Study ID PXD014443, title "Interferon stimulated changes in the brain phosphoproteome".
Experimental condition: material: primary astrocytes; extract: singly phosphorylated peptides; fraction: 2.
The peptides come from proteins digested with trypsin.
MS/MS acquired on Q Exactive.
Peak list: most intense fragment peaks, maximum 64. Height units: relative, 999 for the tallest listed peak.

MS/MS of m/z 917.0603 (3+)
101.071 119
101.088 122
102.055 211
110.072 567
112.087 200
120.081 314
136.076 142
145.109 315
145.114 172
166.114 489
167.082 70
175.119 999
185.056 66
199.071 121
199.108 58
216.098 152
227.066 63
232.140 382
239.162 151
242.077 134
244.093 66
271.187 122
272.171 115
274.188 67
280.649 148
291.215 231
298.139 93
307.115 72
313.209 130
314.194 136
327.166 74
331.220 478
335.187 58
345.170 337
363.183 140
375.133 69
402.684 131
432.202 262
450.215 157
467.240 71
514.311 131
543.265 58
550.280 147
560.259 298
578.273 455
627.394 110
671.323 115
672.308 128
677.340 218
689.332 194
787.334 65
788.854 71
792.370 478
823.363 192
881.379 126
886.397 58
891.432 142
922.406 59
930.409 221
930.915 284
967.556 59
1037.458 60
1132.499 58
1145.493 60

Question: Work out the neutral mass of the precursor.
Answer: 2748.159 Da, i.e. (m/z − 1.00728) × 3.

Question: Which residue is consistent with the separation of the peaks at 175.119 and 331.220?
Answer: Gap of 156.101 observed, consistent with residue mass 156.101 for arginine (R).

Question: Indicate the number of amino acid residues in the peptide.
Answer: Residue count: 22.

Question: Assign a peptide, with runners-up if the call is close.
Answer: (+144.10)-SMSQVDVDS(+79.97)GIENMEVDENDRR
Conf.: very high, 99%

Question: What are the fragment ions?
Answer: 175.119 -> y(1) +R | 331.220 -> y(2) +R | 166.114 -> y(2)^2+ | 280.649 -> y(4)^2+ +ND | 689.332 -> y(5) +E | 345.170 -> y(5)^2+ | 402.684 -> y(6)^2+ +D | 788.854 -> y(13)^2+ | 232.140 -> b(1) +(+144.10)-S | 363.183 -> b(2) +M | 450.215 -> b(3) +S | 578.273 -> b(4) +Q | 677.340 -> b(5) +V | 792.370 -> b(6) +D | 891.432 -> b(7) +V | 313.209 -> y(2)-H2O | 314.194 -> y(2)-NH3 | 543.265 -> y(4)-NH3 | 671.323 -> y(5)-H2O | 672.308 -> y(5)-NH3 | 787.334 -> y(6)-NH3 | 886.397 -> y(7)-NH3 | 1145.493 -> y(9)-H2O | 823.363 -> y(14)-H3PO4^2+ | 930.409 -> y(16)-H3PO4^2+ | 1037.458 -> y(18)-H3PO4^2+ | 432.202 -> b(3)-H2O | 560.259 -> b(4)-H2O | 1132.499 -> b(10)-H3PO4 | 335.187 -> a(2) | 550.280 -> a(4) | 216.098 -> int. SQ | 244.093 -> int. EN | 375.133 -> int. ENM | 101.071 -> imm(Q) | 102.055 -> imm(E) | 112.087 -> imm(R-NH3) | 145.109 -> intact tag | 930.915 -> y(16)-H3PO4^2+ isotope

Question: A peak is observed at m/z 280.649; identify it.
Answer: mz=280.649; ion=y(4)^2+; description=the last 4 residues (NDRR), charge 2+